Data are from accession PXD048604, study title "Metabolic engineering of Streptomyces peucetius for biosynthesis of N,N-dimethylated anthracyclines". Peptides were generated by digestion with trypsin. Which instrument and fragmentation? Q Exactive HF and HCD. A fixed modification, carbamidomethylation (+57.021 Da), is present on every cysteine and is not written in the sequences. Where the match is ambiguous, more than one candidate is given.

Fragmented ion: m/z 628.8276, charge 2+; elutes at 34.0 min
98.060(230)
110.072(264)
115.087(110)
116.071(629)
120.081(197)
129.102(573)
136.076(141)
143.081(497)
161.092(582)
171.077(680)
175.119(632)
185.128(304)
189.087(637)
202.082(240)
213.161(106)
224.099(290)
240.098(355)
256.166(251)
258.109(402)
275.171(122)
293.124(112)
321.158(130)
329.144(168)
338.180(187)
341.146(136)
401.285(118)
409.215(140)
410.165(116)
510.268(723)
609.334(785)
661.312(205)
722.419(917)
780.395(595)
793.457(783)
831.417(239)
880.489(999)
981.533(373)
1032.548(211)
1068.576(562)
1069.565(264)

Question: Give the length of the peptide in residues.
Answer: It contains 12 residues.

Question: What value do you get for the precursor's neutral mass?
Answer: 1255.641 Da, obtained as 2 × (m/z − 1.00728).

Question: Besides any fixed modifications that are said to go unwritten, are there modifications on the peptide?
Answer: Modifications to report: none.

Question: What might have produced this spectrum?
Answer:
- STSTSALVTAYR (confidence 99%)

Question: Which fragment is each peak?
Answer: Y immonium at 136.076 | a2 at 161.092 | b2-H2O at 171.077 | y1 at 175.119 | AL internal at 185.128 | b2 at 189.087 | LV internal at 213.161 | b3-H2O at 258.109 | y2-NH3 at 321.158 | y2 at 338.180 | y3 at 409.215 | y4 at 510.268 | y5 at 609.334 | y6 at 722.419 | y7 at 793.457 | y8 at 880.489 | y9 at 981.533 | y10 at 1068.576

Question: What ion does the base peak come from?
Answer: Assignment for m/z 880.489: y8, i.e. the last 8 residues (SALVTAYR), charge 1+.

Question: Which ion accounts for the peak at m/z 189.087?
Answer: You are looking at b2 at m/z 189.087, which corresponds to the first 2 residues (ST), charge 1+.